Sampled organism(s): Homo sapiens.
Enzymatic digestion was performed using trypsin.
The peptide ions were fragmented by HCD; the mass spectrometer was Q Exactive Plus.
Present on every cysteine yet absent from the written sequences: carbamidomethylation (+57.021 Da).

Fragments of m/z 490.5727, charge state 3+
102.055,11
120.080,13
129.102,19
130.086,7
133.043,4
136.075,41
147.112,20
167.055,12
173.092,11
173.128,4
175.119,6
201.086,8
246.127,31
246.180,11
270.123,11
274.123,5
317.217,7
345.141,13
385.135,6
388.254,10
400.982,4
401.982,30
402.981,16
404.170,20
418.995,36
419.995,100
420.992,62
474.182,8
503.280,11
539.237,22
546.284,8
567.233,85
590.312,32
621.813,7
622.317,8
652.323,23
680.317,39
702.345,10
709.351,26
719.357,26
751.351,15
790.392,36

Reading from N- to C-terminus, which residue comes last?
K, that is, lysine.

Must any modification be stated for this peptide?
No modifications to list.

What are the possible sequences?
RCSYIAESDAAVK
Confidence: firm, 99%
Alternative assignments: none found

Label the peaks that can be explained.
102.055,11 [immonium E]
120.080,13 [?]
129.102,19 [y1-H2O]
130.086,7 [y1-NH3]
133.043,4 [immonium C(cam)]
136.075,41 [immonium Y]
147.112,20 [y1]
167.055,12 [?]
173.092,11 [AE-CO internal]
173.128,4 [?]
175.119,6 [?]
201.086,8 [AE internal]
246.127,31 [?]
246.180,11 [y2]
270.123,11 [?]
274.123,5 [?]
317.217,7 [y3]
345.141,13 [SDAA internal]
385.135,6 [?]
388.254,10 [y4]
400.982,4 [?]
401.982,30 [?]
402.981,16 [?]
404.170,20 [b3]
418.995,36 [?]
419.995,100 [?]
420.992,62 [?]
474.182,8 [?]
503.280,11 [y5]
539.237,22 [a4]
546.284,8 [?]
567.233,85 [b4]
590.312,32 [y6]
621.813,7 [?]
622.317,8 [?]
652.323,23 [a5]
680.317,39 [b5]
702.345,10 [?]
709.351,26 [?]
719.357,26 [y7]
751.351,15 [b6]
790.392,36 [y8]

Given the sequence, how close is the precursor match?
Error -1.2 ppm vs. calculated m/z 490.5733.

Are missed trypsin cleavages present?
Cleavage did not occur after R1; the total is 1.

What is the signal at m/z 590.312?
For m/z 590.312, the assignment is y6: the last 6 residues (SDAAVK), charge 1+.